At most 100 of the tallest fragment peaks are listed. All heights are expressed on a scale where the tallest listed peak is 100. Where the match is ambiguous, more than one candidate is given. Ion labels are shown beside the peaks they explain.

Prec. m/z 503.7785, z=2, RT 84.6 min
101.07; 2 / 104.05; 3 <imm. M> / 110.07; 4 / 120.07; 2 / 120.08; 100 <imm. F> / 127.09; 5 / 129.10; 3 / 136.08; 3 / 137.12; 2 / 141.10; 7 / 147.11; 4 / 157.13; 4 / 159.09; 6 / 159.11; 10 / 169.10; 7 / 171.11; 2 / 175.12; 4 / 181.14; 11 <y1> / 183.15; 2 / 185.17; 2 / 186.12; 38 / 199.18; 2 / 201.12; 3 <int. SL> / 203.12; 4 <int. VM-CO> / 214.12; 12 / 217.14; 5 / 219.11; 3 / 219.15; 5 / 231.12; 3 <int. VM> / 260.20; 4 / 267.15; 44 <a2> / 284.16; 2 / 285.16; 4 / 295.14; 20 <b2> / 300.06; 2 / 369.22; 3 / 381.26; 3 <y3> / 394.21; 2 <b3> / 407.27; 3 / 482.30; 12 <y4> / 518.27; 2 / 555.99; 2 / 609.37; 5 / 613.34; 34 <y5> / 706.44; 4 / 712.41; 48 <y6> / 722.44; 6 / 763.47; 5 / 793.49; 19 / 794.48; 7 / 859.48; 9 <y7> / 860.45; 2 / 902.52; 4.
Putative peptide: FFVMTSLR(+6)
ID confidence: 0.99
Modifications: a heavy SILAC label on R8 | Theoretical neutral mass: 1005.5413 Da | Cleavages seen: 6 of 7 | Protein match: Tricarboxylate transport protein, mitochondrial (SLC25A1, P53007) | Precursor neutral mass: 1005.542 Da | Order not shown by the fragments: S6-L7

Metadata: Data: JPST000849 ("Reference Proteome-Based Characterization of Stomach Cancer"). This sample is of Homo sapiens origin. Experimental condition: strain: SNU-1; material: cells; health: stomach cancer; fraction: fraction 7. Digest: trypsin. Acquisition details: instrument Q Exactive, fragmentation HCD.